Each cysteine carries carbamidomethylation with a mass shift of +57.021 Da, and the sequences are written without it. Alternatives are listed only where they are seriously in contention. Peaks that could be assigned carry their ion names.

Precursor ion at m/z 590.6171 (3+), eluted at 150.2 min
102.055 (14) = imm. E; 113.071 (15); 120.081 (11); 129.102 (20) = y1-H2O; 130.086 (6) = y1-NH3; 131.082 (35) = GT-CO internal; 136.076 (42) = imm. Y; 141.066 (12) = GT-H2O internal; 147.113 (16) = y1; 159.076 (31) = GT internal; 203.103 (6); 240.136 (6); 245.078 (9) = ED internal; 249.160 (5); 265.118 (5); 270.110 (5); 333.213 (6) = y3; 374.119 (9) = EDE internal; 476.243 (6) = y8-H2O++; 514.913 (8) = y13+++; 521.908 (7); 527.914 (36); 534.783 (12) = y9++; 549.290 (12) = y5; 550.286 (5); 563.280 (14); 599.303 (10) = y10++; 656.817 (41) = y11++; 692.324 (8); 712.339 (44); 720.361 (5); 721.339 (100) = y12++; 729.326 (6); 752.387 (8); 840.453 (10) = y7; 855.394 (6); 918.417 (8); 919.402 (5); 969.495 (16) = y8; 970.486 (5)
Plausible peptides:
1. (+42.01)-KGTEDEVEKYSESVK, 85%
2. K(+42.01)GTEDEVEKYSESVK, 5%
Molecular formula: C75H120N18O31
Calculated monoisotopic mass: 1768.8367 Da
Precursor mass error: -4.1 ppm
Bond coverage: 10 of 14
Source protein: Tropomyosin beta chain (TPM2, P07951)
Measured neutral mass: 1768.829 Da

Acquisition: The origin of the sample is Homo sapiens. Conditions of this sample: material: FFPE prostate tissue; extract: whole cell protein extract; method: super-SILAC spike-in, SAX fractionation, Q Exactive. Precursors were fragmented using HCD.